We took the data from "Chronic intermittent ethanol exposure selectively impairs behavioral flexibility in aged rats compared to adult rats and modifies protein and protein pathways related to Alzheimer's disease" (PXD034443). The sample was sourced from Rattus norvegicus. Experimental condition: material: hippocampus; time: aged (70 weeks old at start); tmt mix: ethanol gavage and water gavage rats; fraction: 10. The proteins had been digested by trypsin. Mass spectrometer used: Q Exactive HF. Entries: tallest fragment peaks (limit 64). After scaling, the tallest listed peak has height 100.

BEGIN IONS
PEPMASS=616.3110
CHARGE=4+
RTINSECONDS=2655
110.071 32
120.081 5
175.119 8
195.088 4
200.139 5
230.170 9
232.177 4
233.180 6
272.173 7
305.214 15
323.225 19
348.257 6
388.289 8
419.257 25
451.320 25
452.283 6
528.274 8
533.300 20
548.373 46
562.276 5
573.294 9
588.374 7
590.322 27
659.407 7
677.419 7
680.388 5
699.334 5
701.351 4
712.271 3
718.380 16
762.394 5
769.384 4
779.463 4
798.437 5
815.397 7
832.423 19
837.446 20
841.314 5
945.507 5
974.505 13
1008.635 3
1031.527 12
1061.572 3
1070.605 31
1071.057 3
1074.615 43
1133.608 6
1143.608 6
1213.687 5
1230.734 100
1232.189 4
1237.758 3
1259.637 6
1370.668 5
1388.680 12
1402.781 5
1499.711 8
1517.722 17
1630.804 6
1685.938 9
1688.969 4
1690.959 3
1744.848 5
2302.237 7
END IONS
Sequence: [TMTpro]-NNGQNLEEDLGHC[Carbamidomethyl]EPK[TMTpro]
Reliability: confident, 99%
PTMs: a TMTpro tag on the N-terminus, carbamidomethylation on C13 and a TMTpro tag on K16
Error: -0.2 ppm
Explained intensity: 50%
Bonds covered: 14 of 15
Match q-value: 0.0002
Taxon: Rattus norvegicus
Annotation: 110.071 imm. H; 195.088 int GH; 305.214 tag ion; 419.257 b1; 451.320 y1; 533.300 b2; 548.373 y2; 573.294 b3-NH3; 590.322 b3; 659.407 y3-H2O; 677.419 y3; 701.351 b4-NH3; 718.380 b4; 815.397 b5-NH3; 832.423 b5; 837.446 y4; 945.507 b6; 974.505 y5; 1031.527 y6; 1259.637 y8; 1370.668 y9-H2O; 1388.680 y9; 1499.711 y10-H2O; 1517.722 y10; 1630.804 y11; 1744.848 y12